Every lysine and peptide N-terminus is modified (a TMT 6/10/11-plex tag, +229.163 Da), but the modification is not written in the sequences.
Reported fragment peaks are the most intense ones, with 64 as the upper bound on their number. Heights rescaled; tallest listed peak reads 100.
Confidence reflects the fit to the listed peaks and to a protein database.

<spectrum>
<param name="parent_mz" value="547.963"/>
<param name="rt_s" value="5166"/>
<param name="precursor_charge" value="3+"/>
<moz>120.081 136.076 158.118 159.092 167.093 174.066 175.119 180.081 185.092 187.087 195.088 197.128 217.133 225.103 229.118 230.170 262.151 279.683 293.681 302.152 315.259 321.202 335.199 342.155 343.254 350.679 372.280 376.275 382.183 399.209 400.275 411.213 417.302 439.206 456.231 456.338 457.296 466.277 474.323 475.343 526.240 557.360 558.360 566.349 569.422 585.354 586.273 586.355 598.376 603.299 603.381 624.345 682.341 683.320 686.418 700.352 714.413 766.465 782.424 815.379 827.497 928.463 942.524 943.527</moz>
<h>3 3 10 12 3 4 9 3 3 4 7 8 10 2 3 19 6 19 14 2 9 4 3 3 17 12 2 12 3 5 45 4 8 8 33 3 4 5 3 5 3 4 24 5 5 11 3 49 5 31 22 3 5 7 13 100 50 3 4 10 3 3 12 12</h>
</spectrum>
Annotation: y1 +R (175.119) | y2 +S (262.151) | y3 +H (399.209) | y4 +G (456.231) | y5 +F (603.299) | y5^2+ (302.152) | y6 +P (700.352) | y6^2+ (350.679) | y7 +D (815.379) | y8 +I (928.463) | b1 +I (343.254) | b2 +G (400.275) | b3 +W (586.355) | b4 +Q (714.413) | b5 +I (827.497) | b6 +D (942.524) | y3-NH3 (382.183) | y4-NH3 (439.206) | y5-NH3 (586.273) | y6-H2O (682.341) | y6-NH3 (683.320) | a1 (315.259) | a2 (372.280) | a3 (558.360) | a4 (686.418) | internal-GH-CO (167.093) | internal-GH (195.088) | internal-ID (229.118) | internal-FGH (342.155) | internal-PFGHS (526.240) | F immonium (120.081) | W immonium (159.092) | intact tag (230.170) | b6 M+1 (943.527)
Top hit: IGWQIDPFGHSR, firm
Mods: only the fixed ones | Chemical formula: C73[13C]4H113N20[15N]O19 | Monoisotopic mass: 1640.8626 Da | Matched intensity: 74% | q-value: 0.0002 | Order not shown by the fragments: none

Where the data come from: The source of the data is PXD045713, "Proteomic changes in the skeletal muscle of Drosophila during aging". Origin (species): Drosophila melanogaster. Proteins were cut into peptides with trypsin. The instrument was Orbitrap Fusion, and the fragmentation method was HCD.